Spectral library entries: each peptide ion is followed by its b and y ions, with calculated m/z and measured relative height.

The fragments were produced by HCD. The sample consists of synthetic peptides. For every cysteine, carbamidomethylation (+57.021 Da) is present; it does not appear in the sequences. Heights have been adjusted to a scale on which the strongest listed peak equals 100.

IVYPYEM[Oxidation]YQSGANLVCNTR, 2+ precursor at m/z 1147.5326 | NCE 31
175.119 8 y1
213.160 36 b2
276.167 7 y2
376.223 7 b3
390.210 11 y3
473.276 3 b4
550.240 62 y4
649.309 32 y5
762.393 16 y6
765.382 5 b6
829.867 2 y14^2+
876.436 26 y7
911.398 2 y15^2+
912.417 4 b7
947.473 12 y8
959.925 100 y16^2+
1004.494 41 y9
1041.456 52 y17^2+
1075.480 3 b8
1091.526 63 y10
1203.539 5 b9
1219.585 37 y11
1382.648 26 y12
1529.683 9 y13
1658.726 4 y14
1918.842 3 y16

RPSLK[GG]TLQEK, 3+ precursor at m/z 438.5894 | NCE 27
147.113 16 y1
254.161 26 b2
276.155 14 y2
309.676 3 y5^2+
341.193 12 b3
348.711 16 b5^2+
399.235 5 b6^2+
404.214 17 y3
430.745 13 y6^2+
454.277 40 b4
455.777 4 b7^2+
487.287 3 y7^2+
517.298 35 y4
530.803 4 y8^2+
618.346 100 y5
696.415 7 b5
797.463 3 b6
860.484 9 y6

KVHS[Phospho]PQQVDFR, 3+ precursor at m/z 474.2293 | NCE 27
175.119 5 y1
228.171 1 b2
268.645 3 y4^2+
315.144 2 b5^2+
322.187 100 y2
332.674 3 y5^2+
365.230 14 b3
379.173 27 b6^2+
437.214 41 y3
443.203 24 b7^2+
445.230 21 y7^2+
492.737 11 b8^2+
528.729 2 y8^2+
536.283 38 y4
550.250 22 b9^2+
597.259 11 y9^2+
646.793 4 y10^2+
664.341 50 y5
757.339 7 b6
792.400 3 y6
885.398 2 b7
889.453 5 y7

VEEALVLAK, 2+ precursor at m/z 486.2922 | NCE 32
147.113 15 y1
218.150 19 y2
229.118 62 b2
331.234 42 y3
358.161 8 b3
429.198 4 b4
430.302 24 y4
542.282 7 b5
543.386 17 y5
614.424 31 y6
743.466 100 y7
872.509 54 y8

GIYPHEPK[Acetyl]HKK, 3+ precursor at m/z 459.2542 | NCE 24
171.113 13 b2
275.208 1 y2
334.176 3 b3
340.216 2 y5^2+
473.267 42 y7^2+
521.793 72 y8^2+
603.325 100 y9^2+
679.425 7 y5
808.468 3 y6
945.526 2 y7

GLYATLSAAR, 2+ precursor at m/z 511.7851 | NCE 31
171.113 19 b2
175.119 34 y1
246.156 6 y2
317.193 15 y3
334.176 31 b3
404.225 54 y4
405.213 12 b4
426.732 5 y8^2+
483.274 10 y9^2+
506.261 5 b5
517.309 43 y5
618.357 100 y6
689.394 90 y7
852.457 51 y8

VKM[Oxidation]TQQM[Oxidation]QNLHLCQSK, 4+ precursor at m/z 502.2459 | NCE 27
147.113 11 y1
228.171 11 b2
234.145 5 y2
302.660 11 b5^2+
318.163 1 y5^2+
362.203 4 y3
366.689 7 b6^2+
375.206 5 b3
386.692 6 y6^2+
425.538 8 y10^3+
440.207 6 b7^2+
443.234 8 y7^2+
468.224 8 y11^3+
476.254 8 b4
495.583 23 b12^3+
500.256 18 y8^2+
510.910 4 y12^3+
522.234 11 y4
544.592 5 y13^3+
561.258 3 b9^2+
564.285 33 y9^2+
593.604 10 y14^3+
604.312 10 b5
635.318 17 y5
636.303 100 y15^3+
637.803 69 y10^2+
686.329 3 b11^2+
701.832 25 y11^2+
732.371 5 b6
765.861 4 y12^2+
772.377 13 y6
816.385 3 y13^2+
885.461 3 y7
889.903 3 y14^2+
999.504 4 y8